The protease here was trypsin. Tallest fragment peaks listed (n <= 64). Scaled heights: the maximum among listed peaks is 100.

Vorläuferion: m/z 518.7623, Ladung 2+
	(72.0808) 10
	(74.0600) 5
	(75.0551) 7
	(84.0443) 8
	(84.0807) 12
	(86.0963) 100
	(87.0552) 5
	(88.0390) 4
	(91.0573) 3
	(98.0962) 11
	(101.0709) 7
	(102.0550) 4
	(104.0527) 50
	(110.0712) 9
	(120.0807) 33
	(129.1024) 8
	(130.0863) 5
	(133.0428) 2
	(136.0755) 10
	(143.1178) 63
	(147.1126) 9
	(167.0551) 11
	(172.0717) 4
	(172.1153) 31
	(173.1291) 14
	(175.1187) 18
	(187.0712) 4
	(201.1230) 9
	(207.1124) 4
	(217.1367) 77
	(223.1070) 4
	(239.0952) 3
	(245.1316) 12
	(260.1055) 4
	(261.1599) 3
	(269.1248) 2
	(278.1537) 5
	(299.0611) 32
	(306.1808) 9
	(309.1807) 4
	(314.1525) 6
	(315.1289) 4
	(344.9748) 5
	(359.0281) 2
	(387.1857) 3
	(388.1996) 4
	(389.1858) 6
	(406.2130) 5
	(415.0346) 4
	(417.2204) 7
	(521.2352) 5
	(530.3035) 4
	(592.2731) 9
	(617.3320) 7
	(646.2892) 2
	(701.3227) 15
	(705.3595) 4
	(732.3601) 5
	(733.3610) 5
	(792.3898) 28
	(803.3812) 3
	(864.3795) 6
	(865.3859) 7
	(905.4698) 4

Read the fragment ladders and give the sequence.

Neutral precursor mass: 1035.510 Da, from m/z 518.7623 at charge 2+.

Stepping through the y ions from the C-terminus, beginning from water plus a proton (19.018):
y1 147.1126: +128.0948 = K
y2 278.1537: +131.0411 = M
y3 406.2130: +128.0593 = Q
y4 521.2352: +115.0222 = D
y5 592.2731: +71.0379 = A
y6 705.3595: +113.0864 = L/I
y7 792.3898: +87.0303 = S
y8 905.4698: +113.0800 = L/I
Whole peptide (MH+) minus the last y ion: 131.05 = M

MLSLADQMK matches; calculated mass 1035.509 Da. These steps cannot tell L from I.

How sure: 99%
Peaks accounted for:
147.1126: y1 +K
278.1537: y2 +M
406.2130: y3 +Q
521.2352: y4 +D
592.2731: y5 +A
705.3595: y6 +L
792.3898: y7 +S
905.4698: y8 +L
245.1316: b2 +ML
129.1024: y1-H2O
130.0863: y1-NH3
388.1996: y3-H2O
389.1858: y3-NH3
314.1525: b3-H2O
217.1367: a2
173.1291: int. LS-CO
187.0712: int. AD
201.1230: int. LS
260.1055: int. QM
315.1289: int. ADQ
387.1857: int. SLAD
84.0443: immonium Q-NH3
84.0807: immonium K-NH3
86.0963: immonium L/I
88.0390: immonium D
101.0709: immonium Q
104.0527: immonium M